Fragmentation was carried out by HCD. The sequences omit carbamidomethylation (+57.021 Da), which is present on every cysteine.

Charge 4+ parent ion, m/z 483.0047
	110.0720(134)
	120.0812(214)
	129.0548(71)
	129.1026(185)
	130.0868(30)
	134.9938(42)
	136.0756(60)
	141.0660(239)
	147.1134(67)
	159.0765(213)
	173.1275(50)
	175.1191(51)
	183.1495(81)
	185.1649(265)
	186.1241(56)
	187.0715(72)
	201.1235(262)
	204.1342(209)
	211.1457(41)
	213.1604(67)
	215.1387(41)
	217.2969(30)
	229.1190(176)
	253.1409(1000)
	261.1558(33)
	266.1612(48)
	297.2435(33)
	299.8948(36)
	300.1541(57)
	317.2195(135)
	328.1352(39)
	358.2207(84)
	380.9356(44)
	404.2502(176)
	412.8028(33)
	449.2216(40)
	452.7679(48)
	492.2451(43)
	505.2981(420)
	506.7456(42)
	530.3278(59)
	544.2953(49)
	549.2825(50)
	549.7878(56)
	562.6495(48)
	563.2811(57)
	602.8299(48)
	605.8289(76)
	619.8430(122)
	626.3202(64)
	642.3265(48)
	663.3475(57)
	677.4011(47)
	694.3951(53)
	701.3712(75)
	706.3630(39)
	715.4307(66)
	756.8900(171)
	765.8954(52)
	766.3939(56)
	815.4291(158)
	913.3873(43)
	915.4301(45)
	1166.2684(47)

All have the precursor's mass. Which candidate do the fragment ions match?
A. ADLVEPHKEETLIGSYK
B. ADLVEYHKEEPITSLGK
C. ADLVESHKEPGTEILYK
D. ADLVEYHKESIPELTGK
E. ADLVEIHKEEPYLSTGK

ADLVEYHKEEPITSLGK, listed as B.

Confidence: near certain, 99%
Fragment matches:
110.0720  imm. H
129.1026  y1-H2O
130.0868  y1-NH3
136.0756  imm. Y
147.1134  y1
159.0765  a2
186.1241  y2-H2O
187.0715  b2
204.1342  y2
300.1541  b3
317.2195  y3
358.2207  y7(2+)
404.2502  y4
505.2981  y5
619.8430  y11(2+)
701.3712  y12(2+)
715.4307  y7
756.8900  y13-H2O(2+)
765.8954  y13(2+)
766.3939  y13(2+)+i
815.4291  y14(2+)